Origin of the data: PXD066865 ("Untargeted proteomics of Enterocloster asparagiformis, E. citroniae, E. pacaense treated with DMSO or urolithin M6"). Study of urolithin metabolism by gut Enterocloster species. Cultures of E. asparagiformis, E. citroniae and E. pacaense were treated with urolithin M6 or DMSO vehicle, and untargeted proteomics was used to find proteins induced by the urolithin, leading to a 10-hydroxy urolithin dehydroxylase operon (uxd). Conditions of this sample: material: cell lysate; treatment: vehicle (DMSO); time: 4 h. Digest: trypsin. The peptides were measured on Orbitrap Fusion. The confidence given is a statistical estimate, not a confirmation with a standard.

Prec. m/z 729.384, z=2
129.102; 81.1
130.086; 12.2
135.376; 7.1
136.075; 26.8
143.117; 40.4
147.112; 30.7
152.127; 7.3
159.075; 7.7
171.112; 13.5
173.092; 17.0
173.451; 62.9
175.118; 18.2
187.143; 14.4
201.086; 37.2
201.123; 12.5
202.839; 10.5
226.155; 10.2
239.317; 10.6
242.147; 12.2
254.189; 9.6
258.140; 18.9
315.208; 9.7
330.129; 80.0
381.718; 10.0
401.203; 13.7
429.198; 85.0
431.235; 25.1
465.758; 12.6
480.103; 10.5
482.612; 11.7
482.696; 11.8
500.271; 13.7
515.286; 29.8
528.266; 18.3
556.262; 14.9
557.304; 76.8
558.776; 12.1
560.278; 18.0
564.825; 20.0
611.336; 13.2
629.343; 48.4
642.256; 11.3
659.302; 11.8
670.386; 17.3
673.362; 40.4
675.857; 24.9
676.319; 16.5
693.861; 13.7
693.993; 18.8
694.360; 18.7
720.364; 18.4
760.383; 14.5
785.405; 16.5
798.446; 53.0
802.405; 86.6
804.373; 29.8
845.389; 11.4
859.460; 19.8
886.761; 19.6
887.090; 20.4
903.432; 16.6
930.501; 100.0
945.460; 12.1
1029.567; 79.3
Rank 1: AEEVVKEIEAAGGR
Estimated confidence: secure, 99%
Matched intensity: 48%; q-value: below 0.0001; Protein: 3-oxoacyl-[acyl-carrier-protein] reductase (fabG, A0ABV1CZS1); Location: 42-55; Precursor neutral mass: 1456.753 Da; Residues whose order the peaks leave open: A10-G13
Peak assignments:
m/z 930.50: y9
m/z 802.41: y8
m/z 429.20: b4
m/z 330.13: b3
m/z 1029.57: y10
m/z 629.34: y12^2+
m/z 673.36: y7
m/z 201.09: b2
m/z 515.29: y10^2+
m/z 431.24: y5
m/z 564.83: y11^2+
m/z 694.36: y13^2+ isotope
m/z 528.27: b5
m/z 175.12: y1
m/z 560.28: y6
m/z 173.09: a2
m/z 785.41: b7
m/z 500.27: a5
m/z 693.86: y13^2+
m/z 401.20: a4
m/z 465.76: y9^2+